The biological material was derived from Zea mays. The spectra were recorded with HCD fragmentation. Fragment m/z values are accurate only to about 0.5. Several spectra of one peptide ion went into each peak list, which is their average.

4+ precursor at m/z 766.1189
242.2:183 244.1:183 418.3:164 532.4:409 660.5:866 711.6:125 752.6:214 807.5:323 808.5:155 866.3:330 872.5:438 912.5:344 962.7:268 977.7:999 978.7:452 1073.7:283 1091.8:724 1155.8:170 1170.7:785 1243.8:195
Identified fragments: 242.2 (y(2)-18), 977.7 (y(16)(2+)), 1091.8 (y(18)(2+)), 1155.8 (y(19)(2+)), 1243.8 (y(10)-17)
Likeliest peptide: AFTEESSQDLLQAHDELWHQSVSYLK
Probability correct: 60%
Next best: anything else (confidence 40%)